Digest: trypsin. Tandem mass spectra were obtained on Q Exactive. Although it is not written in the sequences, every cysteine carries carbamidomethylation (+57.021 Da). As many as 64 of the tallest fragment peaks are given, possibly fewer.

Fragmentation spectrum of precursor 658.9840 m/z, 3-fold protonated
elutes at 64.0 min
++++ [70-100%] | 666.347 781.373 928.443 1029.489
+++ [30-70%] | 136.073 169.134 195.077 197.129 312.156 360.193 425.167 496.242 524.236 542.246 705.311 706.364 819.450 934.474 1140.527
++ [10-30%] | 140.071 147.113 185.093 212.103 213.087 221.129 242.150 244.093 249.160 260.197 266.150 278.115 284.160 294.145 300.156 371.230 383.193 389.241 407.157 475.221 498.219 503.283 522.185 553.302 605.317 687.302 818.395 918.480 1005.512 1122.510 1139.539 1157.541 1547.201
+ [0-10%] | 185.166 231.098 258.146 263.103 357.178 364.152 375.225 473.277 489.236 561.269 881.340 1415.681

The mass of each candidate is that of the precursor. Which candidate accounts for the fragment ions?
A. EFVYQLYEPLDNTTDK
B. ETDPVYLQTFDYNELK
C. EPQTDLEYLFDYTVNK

B fits best. Number of matched b and y ions: 1 for A, 13 for B and 1 for C.

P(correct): 99%
Peaks accounted for: 147.11 (y1), 169.13 (internal PV-CO), 197.13 (internal PV), 213.09 (b2-H2O), 231.10 (b2), 242.15 (internal LQ), 244.09 (internal NE), 260.20 (y2), 263.10 (internal FD), 278.12 (internal YN), 312.16 (internal DPV), 357.18 (internal NEL), 360.19 (internal PVY), 364.15 (internal TFD), 371.23 (y3-H2O), 389.24 (y3), 407.16 (internal YNE), 425.17 (b4-H2O), 473.28 (internal PVYL), 475.22 (internal DPVY), 503.28 (y4), 522.19 (internal DYNE), 524.24 (b5-H2O), 542.25 (b5), 666.35 (y5), 687.30 (b6-H2O), 705.31 (b6), 781.37 (y6), 818.40 (b7), 928.44 (y7), 1029.49 (y8), 1139.54 (y9-H2O), 1140.53 (y9-NH3), 1157.54 (y9), 1415.68 (y11-H2O)